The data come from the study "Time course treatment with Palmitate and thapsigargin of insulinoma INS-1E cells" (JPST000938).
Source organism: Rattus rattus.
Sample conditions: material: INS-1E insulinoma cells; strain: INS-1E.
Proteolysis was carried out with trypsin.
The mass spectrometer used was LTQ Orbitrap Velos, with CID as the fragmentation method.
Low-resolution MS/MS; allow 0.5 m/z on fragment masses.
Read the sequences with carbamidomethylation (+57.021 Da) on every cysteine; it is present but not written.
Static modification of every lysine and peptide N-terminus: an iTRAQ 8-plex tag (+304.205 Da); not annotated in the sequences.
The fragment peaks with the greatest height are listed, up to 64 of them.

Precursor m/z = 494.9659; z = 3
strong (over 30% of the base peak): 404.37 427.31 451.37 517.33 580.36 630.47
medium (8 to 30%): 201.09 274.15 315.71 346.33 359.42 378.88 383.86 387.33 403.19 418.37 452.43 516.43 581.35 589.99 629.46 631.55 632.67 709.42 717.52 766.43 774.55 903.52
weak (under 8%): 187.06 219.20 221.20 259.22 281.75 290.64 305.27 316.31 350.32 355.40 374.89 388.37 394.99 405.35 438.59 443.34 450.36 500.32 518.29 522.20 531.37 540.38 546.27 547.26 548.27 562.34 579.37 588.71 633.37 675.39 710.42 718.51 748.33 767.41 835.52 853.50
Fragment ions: {"b3++": 315.71, "b4++": 359.42, "b5-H2O++": 378.88, "y4++": 383.86, "b1": 404.37, "b1 isotope": 405.35, "y5-H2O++": 418.37, "y5++": 427.31, "b6-H2O++": 443.34, "y1": 451.37, "y7++": 540.38, "y2-H2O": 562.34, "y2": 580.36, "y2 isotope": 581.35, "b3": 630.47, "b3 isotope": 631.55, "y3": 709.42, "y3 isotope": 710.42, "b4": 717.52, "b4 isotope": 718.51, "y4": 766.43, "y4 isotope": 767.41, "b5": 774.55, "y5": 853.50, "b6": 903.52}
Proposed peptide: VIISGEEK, probability 90%
Modified residues: only the fixed ones
Precursor error: -10.5 ppm
Intensity explained: 60%